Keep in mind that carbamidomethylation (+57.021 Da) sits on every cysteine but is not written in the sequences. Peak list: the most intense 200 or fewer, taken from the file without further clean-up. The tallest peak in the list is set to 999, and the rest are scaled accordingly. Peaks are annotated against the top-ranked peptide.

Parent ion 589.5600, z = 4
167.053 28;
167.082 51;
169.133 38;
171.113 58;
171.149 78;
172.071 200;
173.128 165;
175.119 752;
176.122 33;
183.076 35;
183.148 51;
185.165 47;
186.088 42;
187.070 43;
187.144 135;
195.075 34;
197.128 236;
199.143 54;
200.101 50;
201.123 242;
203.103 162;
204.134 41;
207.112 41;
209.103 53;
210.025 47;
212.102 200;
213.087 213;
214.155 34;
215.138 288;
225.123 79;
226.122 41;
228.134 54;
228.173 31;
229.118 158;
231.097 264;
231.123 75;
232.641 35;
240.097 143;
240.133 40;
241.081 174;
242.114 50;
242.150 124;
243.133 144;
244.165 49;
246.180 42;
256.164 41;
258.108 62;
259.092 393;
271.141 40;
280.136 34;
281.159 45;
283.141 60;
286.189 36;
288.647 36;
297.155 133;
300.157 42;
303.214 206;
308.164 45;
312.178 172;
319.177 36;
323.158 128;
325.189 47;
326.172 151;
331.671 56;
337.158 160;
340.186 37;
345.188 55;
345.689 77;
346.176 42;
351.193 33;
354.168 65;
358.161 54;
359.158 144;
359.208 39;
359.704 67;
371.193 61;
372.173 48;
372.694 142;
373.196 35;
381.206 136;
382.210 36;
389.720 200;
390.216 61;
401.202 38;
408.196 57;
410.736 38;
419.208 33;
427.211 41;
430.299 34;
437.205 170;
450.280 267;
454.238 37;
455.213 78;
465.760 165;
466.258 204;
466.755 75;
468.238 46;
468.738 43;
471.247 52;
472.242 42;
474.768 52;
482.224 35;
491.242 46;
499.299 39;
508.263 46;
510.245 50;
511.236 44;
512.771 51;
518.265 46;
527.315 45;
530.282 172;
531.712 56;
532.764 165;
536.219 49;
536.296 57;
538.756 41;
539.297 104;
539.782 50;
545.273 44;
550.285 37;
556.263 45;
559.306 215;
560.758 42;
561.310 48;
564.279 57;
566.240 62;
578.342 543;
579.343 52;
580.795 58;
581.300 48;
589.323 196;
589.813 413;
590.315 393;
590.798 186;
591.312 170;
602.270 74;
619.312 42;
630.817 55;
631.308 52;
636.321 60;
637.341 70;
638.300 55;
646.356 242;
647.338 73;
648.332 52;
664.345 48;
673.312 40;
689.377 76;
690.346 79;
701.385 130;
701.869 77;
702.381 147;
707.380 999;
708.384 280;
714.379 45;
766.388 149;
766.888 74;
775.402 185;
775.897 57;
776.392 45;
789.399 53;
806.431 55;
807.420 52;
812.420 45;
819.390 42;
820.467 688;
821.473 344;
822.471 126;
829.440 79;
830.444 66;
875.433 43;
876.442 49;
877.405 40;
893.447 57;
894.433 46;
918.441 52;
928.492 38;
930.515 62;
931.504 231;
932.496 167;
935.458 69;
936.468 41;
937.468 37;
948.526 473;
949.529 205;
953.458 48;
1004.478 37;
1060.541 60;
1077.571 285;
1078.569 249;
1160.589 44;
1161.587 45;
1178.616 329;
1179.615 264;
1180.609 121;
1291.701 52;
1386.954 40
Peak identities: 707.380 y5; 175.119 y1; 820.467 y6; 578.342 y4; 948.526 y7; 259.092 internal-EE; 821.473 y6 13C; 1178.616 y9; 215.138 internal-LT; 1077.571 y8; 708.384 y5 13C; 450.280 y3; 231.097 internal-TE; 1179.615 y9 13C; 1078.569 y8 13C; 201.123 internal-VE-28; 646.356 y10(2+); 197.128 internal-LT-18; 931.504 y7-17; 213.087 internal-TE-18; 303.214 y2; 949.529 y7 13C; 466.258 y7-17(2+); 172.071 b1; 775.402 y12(2+); 241.081 internal-EE-18; 530.282 y8-18(2+); 532.764 b9(2+); 465.760 y7-18(2+); 203.103 internal-TE-28; 229.118 internal-VE; 766.388 y12-18(2+); 359.158 internal-TEQ; 243.133 internal-EL; 240.097 internal-EQ-18; 187.144 internal-LT-28; 822.471 y6 13C2; 242.150 internal-QL; 1180.609 y9 13C2; 225.123 internal-EL-18; 701.869 y11-18(2+); 689.377 y5-18; 466.755 y7-17(2+) 13C; 766.888 y12-18(2+) 13C; 637.341 y10-18(2+); 935.458 b8; 258.108 internal-EQ; 930.515 y7-18; 371.193 internal-EQL; 1060.541 y8-17; 283.141 b2-17; 636.321 b5; 580.795 b10-17(2+); 171.113 internal-AV; 775.897 y12(2+) 13C; 806.431 b7; 345.188 y5-18(2+); 630.817 b11-18(2+); 358.161 internal-VEE; 209.103 internal-HA; 789.399 b7-17; 471.247 internal-VEEL; 1291.701 y10; 474.768 y7(2+); 579.343 y4 13C; 631.308 b11-17(2+); 918.441 b8-17; 200.101 internal-AQ; 581.300 b10-17(2+) 13C; 953.458 b16(2+); 561.310 y4-17; 508.263 b4; 468.238 b8(2+); 491.242 b4-17; 518.265 internal-LEQF; 1161.587 y9-17; 281.159 y4-17(2+); 776.392 y12(2+) 13C2; 468.738 b8(2+) 13C; 300.157 internal-AVE; 472.242 internal-LTEQ; 936.468 b8 13C; 271.141 internal-AQA; 410.736 y6(2+); 937.468 b8 13C2; 550.285 b14(3+); 286.189 y2-17; 214.155 internal-QL-28; 176.122 y1 13C
First choice: [Carbamyl]-QKHAQAVEELTEQLEQFKR, strong
Modifications: carbamylation on the N-terminus; Chemical formula: C101H163N31O34; Mass error: +5.5 ppm; Residues the ladder does not order: K2-A4, A6-V7

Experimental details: Sample origin: Homo sapiens. Recorded for this sample: material: lung tissue; clinical group: adjacent non-tumor lung; method: label-free LC-MS/MS, Q Exactive, basic reversed-phase fractionation; fraction: bRPLC fraction 12. The proteins underwent trypsin digestion. Fragmentation used: HCD.